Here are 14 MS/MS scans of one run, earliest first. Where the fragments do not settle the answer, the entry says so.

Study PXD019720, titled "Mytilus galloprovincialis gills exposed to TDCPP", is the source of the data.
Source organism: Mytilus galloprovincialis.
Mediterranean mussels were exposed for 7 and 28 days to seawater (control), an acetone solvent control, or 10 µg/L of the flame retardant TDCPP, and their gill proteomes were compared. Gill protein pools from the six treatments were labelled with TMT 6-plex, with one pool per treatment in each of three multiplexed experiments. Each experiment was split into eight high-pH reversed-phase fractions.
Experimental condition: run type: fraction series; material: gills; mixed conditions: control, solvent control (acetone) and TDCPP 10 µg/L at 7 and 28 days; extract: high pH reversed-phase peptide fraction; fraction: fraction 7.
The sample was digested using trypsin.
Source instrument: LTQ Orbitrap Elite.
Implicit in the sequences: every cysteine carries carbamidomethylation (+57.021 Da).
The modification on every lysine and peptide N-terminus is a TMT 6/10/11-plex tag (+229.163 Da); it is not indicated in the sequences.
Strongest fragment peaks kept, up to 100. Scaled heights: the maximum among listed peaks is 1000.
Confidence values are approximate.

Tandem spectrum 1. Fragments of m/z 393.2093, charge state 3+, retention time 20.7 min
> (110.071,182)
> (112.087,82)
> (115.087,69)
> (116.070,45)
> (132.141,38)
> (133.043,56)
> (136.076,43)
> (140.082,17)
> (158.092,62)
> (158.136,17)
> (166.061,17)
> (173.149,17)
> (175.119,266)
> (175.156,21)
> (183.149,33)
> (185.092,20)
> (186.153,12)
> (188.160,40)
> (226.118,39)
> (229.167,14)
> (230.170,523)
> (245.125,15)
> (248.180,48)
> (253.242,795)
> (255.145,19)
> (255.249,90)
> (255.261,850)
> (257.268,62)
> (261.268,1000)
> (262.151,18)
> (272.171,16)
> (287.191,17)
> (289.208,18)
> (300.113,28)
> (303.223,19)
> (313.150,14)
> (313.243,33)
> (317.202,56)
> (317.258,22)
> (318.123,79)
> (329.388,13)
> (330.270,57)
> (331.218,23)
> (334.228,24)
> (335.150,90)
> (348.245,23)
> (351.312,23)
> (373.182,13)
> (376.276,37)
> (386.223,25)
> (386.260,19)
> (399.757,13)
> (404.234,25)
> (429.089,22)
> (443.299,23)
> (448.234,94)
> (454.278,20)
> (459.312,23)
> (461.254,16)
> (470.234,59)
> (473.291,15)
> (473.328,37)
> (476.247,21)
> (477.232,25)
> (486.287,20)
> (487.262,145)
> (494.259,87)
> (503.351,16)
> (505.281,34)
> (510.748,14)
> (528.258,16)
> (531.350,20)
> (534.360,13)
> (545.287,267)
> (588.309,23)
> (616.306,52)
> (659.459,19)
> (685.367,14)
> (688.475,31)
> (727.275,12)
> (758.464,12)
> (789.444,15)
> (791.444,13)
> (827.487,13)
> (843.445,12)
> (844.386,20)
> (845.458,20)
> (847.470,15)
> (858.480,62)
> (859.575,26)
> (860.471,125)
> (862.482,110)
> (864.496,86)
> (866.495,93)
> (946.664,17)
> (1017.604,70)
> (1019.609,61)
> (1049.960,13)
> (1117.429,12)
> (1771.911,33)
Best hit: SCRPICR
ID confidence: probable
Other candidates: n/a
Molecular formula: C44[13C]4H85N16[15N]O13S2
Mass error: +0.2 ppm
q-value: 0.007
Annotated peaks: 112.087 imm(R-NH3), 133.043 imm(C(cam)), 158.092 y1-NH3, 175.119 y1, 230.170 cleaved tag, 289.208 a1, 317.202 b1, 318.123 y2-NH3, 335.150 y2, 448.234 y3, 477.232 b2, 528.258 y4-NH3, 545.287 y4, 616.306 b3-NH3, 844.386 y6-NH3

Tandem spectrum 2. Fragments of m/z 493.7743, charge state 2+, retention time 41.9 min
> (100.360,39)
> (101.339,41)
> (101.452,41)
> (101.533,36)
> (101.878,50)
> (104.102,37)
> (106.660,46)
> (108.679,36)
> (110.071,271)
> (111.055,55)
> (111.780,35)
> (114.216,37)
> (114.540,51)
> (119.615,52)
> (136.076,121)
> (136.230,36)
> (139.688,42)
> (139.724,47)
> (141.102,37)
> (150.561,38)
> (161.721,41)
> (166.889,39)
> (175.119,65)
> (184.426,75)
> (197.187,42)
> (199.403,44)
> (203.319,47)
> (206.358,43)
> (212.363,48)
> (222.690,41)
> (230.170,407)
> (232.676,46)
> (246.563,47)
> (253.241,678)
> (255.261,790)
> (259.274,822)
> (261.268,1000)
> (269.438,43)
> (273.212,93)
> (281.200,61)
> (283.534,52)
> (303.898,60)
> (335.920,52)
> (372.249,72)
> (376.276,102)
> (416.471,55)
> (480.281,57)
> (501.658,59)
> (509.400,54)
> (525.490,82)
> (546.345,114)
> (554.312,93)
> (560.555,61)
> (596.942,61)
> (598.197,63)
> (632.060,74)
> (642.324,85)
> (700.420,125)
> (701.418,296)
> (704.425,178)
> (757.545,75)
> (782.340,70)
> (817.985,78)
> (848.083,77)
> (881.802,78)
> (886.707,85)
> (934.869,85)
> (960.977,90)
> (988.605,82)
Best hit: no peptide assigned

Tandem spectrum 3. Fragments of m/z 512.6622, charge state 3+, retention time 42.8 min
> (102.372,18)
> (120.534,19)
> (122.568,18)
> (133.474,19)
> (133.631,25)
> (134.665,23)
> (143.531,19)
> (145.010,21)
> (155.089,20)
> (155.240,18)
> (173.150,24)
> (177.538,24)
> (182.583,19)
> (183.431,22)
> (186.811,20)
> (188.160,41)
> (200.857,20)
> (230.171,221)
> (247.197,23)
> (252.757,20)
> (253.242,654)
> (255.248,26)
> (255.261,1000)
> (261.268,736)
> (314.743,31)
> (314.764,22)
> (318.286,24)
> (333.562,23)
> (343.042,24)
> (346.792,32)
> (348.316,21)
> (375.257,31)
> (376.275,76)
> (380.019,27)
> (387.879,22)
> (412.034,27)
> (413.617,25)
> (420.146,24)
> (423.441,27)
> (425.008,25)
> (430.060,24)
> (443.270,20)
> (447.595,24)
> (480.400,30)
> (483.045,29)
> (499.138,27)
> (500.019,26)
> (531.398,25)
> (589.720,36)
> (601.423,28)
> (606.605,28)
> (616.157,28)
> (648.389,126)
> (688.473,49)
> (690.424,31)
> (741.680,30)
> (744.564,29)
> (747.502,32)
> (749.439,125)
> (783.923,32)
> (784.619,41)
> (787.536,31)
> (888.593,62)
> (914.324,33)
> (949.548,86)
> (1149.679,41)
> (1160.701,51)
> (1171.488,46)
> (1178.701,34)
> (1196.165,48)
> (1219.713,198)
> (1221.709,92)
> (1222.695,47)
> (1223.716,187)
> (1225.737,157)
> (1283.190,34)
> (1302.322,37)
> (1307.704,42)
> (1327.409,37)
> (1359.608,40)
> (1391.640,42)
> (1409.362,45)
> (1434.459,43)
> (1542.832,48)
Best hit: TKVTQGSK
ID confidence: unlikely
Other candidates: n/a
Annotated peaks: 230.171 cleaved tag, 376.275 y1, 648.389 y4, 688.473 b2, 749.439 y5, 787.536 b3, 888.593 b4, 1160.701 b7

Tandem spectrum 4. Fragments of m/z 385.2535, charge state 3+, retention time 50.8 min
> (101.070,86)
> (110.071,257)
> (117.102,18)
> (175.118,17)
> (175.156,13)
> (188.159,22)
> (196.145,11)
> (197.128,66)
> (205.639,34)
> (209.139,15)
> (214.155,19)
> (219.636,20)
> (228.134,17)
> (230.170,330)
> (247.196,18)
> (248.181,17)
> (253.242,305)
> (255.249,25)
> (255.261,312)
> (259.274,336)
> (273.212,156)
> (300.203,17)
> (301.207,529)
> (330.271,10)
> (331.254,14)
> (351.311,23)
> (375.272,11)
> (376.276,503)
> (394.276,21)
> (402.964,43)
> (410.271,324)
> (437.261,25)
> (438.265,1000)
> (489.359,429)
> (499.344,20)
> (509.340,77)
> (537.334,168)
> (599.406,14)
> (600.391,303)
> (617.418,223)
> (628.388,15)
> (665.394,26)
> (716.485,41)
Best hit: GHIGAIK
ID confidence: unlikely
Other candidates: n/a
Annotated peaks: 110.071 imm(H), 230.170 cleaved tag, 376.276 y1, 489.359 y2, 509.340 a3, 537.334 b3, 599.406 y4-H2O, 600.391 y4-NH3, 617.418 y4, 665.394 b5

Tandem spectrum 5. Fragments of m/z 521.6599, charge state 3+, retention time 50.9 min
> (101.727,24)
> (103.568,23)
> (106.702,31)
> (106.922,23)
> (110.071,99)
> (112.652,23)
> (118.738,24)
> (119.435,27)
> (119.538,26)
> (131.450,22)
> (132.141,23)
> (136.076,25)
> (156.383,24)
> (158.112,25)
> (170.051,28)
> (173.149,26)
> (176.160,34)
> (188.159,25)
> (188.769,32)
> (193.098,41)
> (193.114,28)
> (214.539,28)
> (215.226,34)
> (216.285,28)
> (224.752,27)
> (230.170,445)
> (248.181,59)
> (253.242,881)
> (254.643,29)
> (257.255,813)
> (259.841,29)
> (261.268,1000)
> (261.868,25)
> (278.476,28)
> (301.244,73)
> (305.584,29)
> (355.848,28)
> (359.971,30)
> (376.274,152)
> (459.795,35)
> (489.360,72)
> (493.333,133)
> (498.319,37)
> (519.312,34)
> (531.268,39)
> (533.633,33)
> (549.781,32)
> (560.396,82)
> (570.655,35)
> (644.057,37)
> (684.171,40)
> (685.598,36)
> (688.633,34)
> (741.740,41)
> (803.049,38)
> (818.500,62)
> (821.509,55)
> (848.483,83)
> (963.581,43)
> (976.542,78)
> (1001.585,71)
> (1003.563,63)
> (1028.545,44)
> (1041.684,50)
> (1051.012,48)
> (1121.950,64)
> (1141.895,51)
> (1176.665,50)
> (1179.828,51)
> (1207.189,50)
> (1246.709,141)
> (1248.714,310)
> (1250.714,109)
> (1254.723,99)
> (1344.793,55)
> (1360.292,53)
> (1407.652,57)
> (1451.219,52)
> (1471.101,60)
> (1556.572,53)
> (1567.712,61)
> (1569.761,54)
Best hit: KQCQALK
ID confidence: probable
Other candidates: n/a
Molecular formula: C60[13C]12H126N15[15N]3O17S
Mass error: -0.3 ppm
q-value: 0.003
Annotated peaks: 230.170 cleaved tag, 376.274 y1, 489.360 y2, 560.396 y3, 848.483 y5, 976.542 y6

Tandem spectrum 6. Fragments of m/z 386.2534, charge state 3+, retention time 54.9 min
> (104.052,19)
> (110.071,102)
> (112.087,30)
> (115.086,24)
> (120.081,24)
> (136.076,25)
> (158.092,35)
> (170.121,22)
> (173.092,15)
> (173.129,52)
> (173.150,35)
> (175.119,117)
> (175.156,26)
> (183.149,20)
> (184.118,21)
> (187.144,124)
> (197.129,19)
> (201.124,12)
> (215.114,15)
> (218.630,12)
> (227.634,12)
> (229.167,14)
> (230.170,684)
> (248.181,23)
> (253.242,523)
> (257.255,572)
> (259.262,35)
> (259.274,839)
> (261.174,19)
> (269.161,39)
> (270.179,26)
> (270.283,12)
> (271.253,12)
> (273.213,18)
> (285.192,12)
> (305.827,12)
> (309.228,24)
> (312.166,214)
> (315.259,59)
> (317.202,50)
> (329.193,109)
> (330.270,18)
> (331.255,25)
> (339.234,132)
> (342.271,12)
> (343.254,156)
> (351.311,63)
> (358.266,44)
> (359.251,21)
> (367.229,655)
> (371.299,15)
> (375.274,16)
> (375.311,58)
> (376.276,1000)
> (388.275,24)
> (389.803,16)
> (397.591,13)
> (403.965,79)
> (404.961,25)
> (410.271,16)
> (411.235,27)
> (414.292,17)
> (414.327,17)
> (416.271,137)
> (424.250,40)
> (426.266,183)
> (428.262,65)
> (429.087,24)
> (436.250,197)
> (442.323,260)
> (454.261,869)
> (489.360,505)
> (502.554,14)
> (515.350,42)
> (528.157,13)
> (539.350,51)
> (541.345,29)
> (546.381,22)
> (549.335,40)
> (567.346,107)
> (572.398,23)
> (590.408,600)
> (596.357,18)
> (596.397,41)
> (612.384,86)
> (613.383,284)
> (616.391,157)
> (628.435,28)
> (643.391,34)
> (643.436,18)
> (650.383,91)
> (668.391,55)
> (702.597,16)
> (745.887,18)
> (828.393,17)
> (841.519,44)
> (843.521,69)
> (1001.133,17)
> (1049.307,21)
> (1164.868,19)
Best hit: GNIPGLK
ID confidence: possible
Other candidates: n/a
Annotated peaks: 230.170 cleaved tag, 358.266 y1-H2O, 359.251 y1-NH3, 376.276 y1, 489.360 y2, 546.381 y3, 643.436 y4, 650.383 b5-H2O, 668.391 b5

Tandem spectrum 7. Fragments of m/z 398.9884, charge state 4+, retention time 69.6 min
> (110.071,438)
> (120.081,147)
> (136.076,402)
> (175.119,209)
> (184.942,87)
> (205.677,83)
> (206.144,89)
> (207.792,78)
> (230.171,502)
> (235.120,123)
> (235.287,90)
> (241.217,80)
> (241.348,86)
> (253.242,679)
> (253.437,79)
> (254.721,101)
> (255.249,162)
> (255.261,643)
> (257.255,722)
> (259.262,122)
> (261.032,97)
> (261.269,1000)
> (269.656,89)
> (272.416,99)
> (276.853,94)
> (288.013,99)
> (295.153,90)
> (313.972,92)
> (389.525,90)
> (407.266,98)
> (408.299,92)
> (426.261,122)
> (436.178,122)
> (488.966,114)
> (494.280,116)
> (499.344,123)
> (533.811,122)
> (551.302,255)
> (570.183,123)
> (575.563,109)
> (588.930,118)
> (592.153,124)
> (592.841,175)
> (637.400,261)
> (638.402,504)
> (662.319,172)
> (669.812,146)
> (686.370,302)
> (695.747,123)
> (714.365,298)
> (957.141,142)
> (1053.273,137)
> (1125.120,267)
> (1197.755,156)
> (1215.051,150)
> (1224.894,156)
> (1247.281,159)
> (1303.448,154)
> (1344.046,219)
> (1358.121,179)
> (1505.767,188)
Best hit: no confident match

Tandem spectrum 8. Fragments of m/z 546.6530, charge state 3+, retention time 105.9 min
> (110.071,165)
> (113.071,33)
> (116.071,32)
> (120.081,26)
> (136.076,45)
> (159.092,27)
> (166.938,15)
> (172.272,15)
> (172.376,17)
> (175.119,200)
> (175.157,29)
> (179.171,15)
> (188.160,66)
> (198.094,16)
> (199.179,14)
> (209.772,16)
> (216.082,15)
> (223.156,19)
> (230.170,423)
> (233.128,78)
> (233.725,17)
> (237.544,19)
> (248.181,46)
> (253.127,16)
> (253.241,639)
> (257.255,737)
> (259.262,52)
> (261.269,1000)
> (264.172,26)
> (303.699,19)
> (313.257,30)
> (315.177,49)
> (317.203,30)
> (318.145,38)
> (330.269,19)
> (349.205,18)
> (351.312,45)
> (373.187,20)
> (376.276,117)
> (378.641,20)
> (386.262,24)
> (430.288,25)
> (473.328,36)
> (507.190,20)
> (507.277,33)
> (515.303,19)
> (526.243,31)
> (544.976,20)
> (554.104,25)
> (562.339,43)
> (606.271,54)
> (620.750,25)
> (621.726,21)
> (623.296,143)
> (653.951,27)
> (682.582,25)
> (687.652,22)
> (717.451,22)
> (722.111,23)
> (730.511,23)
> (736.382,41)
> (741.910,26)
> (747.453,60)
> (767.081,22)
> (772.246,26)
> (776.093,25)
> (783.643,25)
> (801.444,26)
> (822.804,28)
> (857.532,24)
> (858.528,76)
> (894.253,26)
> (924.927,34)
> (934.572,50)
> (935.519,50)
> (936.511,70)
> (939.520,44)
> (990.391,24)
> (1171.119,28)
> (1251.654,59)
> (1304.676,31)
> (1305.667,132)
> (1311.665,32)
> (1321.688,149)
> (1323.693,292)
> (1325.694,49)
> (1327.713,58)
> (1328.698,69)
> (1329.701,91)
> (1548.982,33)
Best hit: SLDKIPYGMR
ID confidence: probable
Other candidates: n/a
Molecular formula: C68[13C]8H126N16[15N]2O19S
Mass error: -0.3 ppm
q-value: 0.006
Annotated peaks: 136.076 imm(Y), 175.119 y1, 230.170 cleaved tag, 317.203 b1, 430.288 b2, 526.243 y4, 606.271 y5-NH3, 623.296 y5, 736.382 y6

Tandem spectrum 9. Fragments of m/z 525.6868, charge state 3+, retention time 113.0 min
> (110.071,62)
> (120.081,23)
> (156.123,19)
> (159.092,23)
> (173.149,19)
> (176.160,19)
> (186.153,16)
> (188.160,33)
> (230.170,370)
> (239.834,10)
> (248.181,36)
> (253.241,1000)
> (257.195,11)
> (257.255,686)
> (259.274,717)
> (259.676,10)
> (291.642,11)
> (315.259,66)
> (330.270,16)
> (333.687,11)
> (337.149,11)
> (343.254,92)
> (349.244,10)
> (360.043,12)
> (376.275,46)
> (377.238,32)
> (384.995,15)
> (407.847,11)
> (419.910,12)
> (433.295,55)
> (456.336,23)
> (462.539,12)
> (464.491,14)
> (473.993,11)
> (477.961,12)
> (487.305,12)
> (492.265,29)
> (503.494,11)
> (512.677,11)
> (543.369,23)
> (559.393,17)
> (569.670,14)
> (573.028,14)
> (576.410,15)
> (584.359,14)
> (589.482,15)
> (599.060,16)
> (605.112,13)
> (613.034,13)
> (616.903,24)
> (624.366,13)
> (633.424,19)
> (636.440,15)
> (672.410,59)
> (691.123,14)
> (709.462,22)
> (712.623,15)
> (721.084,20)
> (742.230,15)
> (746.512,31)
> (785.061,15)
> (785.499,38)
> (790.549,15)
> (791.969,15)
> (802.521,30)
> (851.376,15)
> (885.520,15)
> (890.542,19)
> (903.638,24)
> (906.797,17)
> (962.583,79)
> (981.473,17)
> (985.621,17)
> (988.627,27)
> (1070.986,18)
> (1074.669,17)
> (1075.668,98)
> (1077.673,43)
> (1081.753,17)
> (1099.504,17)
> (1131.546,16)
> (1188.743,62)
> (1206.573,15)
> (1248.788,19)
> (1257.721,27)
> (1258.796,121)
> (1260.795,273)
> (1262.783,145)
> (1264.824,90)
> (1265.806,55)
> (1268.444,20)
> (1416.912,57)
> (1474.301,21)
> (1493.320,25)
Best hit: IISELKGK
ID confidence: probable
Other candidates: n/a
Molecular formula: C64[13C]12H134N13[15N]3O18
Mass error: +0.6 ppm
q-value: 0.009
Annotated peaks: 230.170 cleaved tag, 315.259 a1, 343.254 b1, 376.275 y1, 433.295 y2, 456.336 b2, 543.369 b3, 616.903 y7++, 672.410 b4, 785.499 b5, 790.549 y3, 903.638 y4

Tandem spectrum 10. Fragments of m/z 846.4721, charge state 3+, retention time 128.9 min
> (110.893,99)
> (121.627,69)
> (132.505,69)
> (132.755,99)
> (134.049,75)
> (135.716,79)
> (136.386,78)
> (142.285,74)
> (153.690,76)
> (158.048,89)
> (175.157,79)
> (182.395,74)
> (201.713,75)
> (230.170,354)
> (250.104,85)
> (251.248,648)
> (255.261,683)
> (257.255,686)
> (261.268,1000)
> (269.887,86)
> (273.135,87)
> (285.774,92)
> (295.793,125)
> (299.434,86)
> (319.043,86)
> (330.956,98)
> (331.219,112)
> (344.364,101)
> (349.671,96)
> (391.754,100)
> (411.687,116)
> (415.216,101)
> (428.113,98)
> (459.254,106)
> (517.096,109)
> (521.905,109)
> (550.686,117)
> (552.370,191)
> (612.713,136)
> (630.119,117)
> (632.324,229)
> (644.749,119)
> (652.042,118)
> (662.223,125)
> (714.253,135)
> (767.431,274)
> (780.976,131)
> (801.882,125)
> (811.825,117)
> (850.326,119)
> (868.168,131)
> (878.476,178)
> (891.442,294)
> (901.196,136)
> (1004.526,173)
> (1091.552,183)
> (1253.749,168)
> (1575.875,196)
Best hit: TWDSATLSPPKQPMYK
ID confidence: likely
Other candidates: n/a
Annotated peaks: 230.170 cleaved tag, 331.219 b1, 632.324 b3, 767.431 y4, 891.442 b6, 1004.526 b7, 1091.552 b8

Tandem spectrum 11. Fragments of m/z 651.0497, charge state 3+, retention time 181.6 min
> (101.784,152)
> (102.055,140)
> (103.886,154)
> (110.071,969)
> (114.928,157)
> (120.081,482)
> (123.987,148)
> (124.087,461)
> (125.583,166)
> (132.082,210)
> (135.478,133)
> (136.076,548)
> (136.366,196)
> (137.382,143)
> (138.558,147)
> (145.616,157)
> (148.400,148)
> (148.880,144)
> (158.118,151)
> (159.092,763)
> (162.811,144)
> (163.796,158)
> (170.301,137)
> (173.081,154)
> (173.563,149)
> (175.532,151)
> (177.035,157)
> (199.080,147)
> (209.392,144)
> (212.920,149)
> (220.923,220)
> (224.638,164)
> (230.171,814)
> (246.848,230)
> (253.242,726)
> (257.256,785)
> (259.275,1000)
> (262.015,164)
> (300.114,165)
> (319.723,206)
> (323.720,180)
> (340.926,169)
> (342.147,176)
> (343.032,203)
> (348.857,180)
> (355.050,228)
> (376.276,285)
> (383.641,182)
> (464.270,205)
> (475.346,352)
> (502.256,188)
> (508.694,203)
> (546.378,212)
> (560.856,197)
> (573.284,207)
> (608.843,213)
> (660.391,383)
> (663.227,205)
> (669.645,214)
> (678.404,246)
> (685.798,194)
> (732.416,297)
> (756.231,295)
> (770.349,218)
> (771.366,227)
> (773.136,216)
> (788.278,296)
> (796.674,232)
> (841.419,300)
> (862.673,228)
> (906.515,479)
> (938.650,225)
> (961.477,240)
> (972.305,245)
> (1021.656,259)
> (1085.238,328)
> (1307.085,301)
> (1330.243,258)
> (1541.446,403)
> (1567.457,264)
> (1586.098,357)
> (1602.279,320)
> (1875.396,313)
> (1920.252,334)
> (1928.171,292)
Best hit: SFITVEMPSALAVK
ID confidence: likely
Other candidates: n/a
Annotated peaks: 102.055 imm(E), 120.081 imm(F), 230.171 cleaved tag, 376.276 y1, 464.270 b2, 475.346 y2, 546.378 y3, 660.391 b4-H2O, 678.404 b4, 906.515 b6

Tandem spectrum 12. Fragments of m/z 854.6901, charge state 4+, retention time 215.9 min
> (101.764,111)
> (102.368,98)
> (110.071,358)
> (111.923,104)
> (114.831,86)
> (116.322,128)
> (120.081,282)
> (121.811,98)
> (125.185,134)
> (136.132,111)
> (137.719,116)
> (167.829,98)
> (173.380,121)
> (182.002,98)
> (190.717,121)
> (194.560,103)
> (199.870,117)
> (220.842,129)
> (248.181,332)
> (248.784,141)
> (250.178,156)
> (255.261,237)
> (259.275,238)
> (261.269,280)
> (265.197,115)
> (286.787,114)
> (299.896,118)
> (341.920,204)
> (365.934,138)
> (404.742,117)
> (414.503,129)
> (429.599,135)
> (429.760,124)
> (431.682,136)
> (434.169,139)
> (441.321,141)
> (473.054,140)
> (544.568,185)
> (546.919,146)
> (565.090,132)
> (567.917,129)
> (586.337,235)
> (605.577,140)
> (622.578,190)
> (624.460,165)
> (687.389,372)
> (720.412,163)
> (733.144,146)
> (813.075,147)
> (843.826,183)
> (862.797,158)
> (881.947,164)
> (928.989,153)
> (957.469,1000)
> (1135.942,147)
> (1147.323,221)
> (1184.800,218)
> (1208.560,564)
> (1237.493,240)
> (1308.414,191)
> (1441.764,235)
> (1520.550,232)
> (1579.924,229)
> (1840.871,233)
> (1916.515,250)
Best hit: unknown

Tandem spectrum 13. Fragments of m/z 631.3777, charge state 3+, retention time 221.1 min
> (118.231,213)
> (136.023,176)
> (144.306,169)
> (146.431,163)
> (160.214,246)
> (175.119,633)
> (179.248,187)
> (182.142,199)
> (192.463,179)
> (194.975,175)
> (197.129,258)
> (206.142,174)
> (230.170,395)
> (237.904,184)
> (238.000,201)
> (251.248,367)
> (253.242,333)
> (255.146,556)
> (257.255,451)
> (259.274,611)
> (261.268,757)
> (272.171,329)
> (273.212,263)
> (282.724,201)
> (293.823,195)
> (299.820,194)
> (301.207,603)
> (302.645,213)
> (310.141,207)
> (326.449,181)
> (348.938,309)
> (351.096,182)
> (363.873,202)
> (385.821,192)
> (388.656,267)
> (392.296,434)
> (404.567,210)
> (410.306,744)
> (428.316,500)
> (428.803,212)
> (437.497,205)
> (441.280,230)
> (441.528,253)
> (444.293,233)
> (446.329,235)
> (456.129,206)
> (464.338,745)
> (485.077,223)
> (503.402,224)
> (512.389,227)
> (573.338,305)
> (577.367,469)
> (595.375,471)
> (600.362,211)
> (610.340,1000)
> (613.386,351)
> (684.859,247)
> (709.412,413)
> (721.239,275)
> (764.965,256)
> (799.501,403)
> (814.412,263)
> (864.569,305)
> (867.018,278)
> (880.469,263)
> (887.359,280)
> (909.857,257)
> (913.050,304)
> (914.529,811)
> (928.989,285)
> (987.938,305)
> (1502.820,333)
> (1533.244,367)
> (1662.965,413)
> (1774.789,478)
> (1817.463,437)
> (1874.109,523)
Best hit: APPDVIRDILEGVLR
ID confidence: probable
Other candidates: n/a
Molecular formula: C82[13C]4H147N22[15N]O24
Mass error: +1.0 ppm
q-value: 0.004
Annotated peaks: 175.119 y1, 230.170 cleaved tag, 273.212 a1, 301.207 b1, 444.293 y4, 573.338 y5, 610.340 b4, 709.412 b5, 799.501 y7, 914.529 y8

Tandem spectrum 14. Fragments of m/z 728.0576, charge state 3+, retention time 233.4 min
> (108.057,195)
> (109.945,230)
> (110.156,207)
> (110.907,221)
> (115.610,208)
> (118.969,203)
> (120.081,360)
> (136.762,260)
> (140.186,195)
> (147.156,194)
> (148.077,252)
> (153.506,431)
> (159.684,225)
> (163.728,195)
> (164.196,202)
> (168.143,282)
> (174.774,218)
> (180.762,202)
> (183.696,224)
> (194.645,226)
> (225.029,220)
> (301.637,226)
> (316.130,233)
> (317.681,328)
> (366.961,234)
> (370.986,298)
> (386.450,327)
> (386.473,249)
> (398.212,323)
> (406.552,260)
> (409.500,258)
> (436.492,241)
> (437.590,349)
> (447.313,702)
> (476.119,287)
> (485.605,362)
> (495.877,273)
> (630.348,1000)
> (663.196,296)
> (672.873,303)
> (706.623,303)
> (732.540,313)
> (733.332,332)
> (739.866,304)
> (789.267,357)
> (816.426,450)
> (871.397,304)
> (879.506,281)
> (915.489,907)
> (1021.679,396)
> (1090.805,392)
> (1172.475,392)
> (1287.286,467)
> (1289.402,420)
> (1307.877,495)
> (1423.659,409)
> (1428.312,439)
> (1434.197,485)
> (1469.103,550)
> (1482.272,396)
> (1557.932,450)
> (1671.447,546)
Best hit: WVDWVFENLSTEAK
ID confidence: possible
Other candidates: n/a
Annotated peaks: 120.081 imm(F), 447.313 y2, 630.348 b3, 816.426 b4, 915.489 b5